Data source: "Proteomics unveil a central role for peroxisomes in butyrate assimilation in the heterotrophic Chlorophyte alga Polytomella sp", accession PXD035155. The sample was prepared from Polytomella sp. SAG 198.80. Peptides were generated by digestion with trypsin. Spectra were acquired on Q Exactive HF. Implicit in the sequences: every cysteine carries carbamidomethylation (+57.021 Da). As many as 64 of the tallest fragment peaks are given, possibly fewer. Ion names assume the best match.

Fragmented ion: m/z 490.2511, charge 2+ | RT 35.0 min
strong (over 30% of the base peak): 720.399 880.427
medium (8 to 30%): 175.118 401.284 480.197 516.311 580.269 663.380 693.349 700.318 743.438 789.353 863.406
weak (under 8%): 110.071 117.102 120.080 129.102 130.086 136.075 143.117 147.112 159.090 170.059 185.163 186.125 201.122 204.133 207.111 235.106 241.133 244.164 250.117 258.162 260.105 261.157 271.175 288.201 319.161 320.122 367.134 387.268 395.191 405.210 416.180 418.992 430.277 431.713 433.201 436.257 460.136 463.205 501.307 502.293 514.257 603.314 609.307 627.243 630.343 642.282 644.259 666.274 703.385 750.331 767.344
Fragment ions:
m/z 720.40: y6
m/z 880.43: y7
m/z 401.28: y3
m/z 663.38: y5
m/z 863.41: y7-NH3
m/z 516.31: y4
m/z 175.12: y1
m/z 120.08: immonium F
m/z 288.20: y2
m/z 320.12: int(GFD)
m/z 271.18: y2-NH3
m/z 431.71: y7-H2O(2+)
m/z 260.11: b2
Likeliest peptide: VCGFDLLR (99%)
Calculated mass: 978.4957 Da
Error: -8.2 ppm
Bonds covered: 7 of 7
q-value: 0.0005
Source protein: Inositol hexakisphosphate and diphosphoinositol-pentakisphosphate kinase (PPAR00522_LOCUS11338, A0A7S0YE26)
Precursor neutral mass: 978.488 Da
Residues the ladder does not order: none